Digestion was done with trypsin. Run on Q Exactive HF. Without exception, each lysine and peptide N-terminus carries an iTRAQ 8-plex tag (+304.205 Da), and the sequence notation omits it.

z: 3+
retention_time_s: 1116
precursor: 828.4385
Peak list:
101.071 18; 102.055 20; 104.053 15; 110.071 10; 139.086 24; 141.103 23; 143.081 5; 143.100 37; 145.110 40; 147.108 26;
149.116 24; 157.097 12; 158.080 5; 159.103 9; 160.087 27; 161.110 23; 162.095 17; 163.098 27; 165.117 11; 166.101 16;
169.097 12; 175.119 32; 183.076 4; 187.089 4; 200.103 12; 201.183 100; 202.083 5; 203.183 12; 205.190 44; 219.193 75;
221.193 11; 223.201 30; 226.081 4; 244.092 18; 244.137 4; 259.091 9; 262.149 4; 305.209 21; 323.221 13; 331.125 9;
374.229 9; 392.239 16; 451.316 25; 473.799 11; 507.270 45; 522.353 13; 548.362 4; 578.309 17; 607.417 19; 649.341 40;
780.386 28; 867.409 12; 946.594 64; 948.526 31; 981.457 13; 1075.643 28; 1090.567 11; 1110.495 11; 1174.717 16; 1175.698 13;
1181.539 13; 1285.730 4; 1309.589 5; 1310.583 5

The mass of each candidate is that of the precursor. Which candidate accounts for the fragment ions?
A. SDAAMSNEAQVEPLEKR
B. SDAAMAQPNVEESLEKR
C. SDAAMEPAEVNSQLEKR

A; SDAAMSNEAQVEPLEKR.

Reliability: high, 99%
Peak assignments:
175.12: y(1)
607.42: y(2)
946.59: y(5)
473.80: y(5)^2
1075.64: y(6)
1174.72: y(7)
392.24: b(1)
507.27: b(2)
578.31: b(3)
649.34: b(4)
780.39: b(5)
867.41: b(6)
981.46: b(7)
1110.50: b(8)
1181.54: b(9)
1309.59: b(10)
1285.73: y(8)-NH3
331.13: int(SNE)
101.07: immonium Q
102.06: immonium E
104.05: immonium M
305.21: intact tag
1310.58: b(10) M+1